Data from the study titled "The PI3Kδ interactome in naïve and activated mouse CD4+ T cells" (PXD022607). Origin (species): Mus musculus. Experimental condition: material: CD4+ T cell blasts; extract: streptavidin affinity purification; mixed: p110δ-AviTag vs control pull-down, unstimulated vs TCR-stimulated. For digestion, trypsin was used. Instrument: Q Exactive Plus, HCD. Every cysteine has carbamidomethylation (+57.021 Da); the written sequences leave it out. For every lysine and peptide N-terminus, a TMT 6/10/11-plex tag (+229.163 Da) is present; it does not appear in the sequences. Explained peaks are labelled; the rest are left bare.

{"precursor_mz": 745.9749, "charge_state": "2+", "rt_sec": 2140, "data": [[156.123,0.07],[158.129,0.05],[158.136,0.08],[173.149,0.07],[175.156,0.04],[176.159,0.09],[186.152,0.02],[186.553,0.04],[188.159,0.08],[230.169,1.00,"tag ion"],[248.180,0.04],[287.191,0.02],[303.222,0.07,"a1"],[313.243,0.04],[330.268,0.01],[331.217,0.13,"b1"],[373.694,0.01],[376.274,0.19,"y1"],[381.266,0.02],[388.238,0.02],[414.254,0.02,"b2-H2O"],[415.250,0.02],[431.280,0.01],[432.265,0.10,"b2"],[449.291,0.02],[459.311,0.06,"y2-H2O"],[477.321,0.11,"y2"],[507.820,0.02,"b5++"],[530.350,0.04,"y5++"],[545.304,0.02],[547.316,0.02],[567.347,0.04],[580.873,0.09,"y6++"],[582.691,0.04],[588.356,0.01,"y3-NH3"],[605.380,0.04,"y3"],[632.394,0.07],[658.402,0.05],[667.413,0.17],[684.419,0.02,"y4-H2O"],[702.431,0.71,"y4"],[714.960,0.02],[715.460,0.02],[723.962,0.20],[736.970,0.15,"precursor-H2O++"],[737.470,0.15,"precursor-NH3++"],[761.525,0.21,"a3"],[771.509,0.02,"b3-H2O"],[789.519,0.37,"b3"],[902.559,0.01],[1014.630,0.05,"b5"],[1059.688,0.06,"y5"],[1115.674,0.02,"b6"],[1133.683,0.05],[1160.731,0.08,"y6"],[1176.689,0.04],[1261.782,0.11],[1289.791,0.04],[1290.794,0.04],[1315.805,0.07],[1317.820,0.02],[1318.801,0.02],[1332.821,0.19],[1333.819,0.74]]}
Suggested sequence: TTKPQTK
Conf.: 0.99
Next best: none found
Monoisotopic mass: 1489.9437 Da
Matched intensity: 57%
Neutral mass: 1489.935 Da